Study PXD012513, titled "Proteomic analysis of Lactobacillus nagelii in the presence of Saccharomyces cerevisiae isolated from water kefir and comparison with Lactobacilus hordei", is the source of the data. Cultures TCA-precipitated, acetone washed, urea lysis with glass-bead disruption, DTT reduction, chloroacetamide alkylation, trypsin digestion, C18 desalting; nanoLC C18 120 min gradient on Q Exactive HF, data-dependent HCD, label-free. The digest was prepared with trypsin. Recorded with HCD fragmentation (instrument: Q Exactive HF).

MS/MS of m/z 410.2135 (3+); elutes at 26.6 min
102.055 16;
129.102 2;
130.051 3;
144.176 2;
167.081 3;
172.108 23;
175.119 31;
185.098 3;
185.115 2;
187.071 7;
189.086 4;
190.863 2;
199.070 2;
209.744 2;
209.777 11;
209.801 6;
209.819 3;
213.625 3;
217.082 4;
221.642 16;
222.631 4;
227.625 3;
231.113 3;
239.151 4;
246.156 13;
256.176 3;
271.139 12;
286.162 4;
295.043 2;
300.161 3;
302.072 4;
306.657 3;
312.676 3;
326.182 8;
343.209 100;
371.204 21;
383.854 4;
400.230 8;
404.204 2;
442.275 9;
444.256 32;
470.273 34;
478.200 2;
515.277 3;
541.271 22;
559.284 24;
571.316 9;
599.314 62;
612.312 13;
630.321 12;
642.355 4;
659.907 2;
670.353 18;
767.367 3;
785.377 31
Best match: VRDVEADTPAR (99%)
PTMs: none | Formula: C50H85N17O19 | Calculated mass: 1227.6208 Da | Precursor error: -1.7 ppm | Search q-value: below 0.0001 | From protein: Quinone-dependent D-lactate dehydrogenase (dld, A0A3Q8CZ26) | Protein's organism: Liquorilactobacillus hordei | Measured neutral mass: 1227.619 Da | Order not shown by the fragments: V1-R2
Peak identities: 175.119 y1 +R, 246.156 y2 +A, 343.209 y3 +P, 172.108 y3^2, 444.256 y4 +T, 222.631 y4^2, 559.284 y5 +D, 630.321 y6 +A, 256.176 b2 +VR, 371.204 b3 +D, 470.273 b4 +V, 599.314 b5 +E, 300.161 b5^2, 670.353 b6 +A, 785.377 b7 +D, 326.182 y3-17, 213.625 y4-18^2, 541.271 y5-18, 271.139 y5-18^2, 612.312 y6-18, 306.657 y6-18^2, 239.151 b2-17, 767.367 b7-18, 442.275 a4, 571.316 a5, 642.355 a6, 187.071 internal-AD, 189.086 internal-DT-28, 199.070 internal-DT-18, 217.082 internal-DT, 102.055 E immonium